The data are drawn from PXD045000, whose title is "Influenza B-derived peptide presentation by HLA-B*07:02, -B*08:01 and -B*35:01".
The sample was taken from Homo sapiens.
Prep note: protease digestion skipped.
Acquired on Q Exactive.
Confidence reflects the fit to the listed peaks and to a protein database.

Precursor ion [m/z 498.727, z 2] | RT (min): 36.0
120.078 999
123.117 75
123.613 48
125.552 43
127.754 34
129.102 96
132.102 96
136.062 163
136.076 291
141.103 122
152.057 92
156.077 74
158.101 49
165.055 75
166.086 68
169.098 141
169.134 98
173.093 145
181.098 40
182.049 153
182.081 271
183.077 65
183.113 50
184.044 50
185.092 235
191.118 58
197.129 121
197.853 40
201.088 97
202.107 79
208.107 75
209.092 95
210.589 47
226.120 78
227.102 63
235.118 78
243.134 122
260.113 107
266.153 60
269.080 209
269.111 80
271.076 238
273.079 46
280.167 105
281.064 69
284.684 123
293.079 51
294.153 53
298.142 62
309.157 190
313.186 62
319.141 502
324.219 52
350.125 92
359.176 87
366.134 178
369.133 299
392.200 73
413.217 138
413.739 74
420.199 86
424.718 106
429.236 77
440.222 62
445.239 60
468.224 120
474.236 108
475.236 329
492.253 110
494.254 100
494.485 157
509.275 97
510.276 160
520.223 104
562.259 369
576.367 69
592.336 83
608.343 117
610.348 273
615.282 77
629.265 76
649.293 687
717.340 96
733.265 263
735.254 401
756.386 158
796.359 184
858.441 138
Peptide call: EAFSSGVHY (prob. 99%)
Modified residues: none | Formula: C45H61N11O15 | Theoretical neutral mass: 995.4349 Da | Intensity explained: 32% | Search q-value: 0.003 | Protein match: E3 ubiquitin-protein ligase TRIM62 (TRIM62, Q9BVG3) | Organism: Homo sapiens | Observed mass: 995.439 Da
Labelled peaks: 182.08: y1, 319.14: y2, 475.24: y4, 562.26: y5, 649.29: y6, 796.36: y7, 201.09: b2, 183.08: b2-H2O, 173.09: a2, 120.08: immonium F, 136.08: immonium Y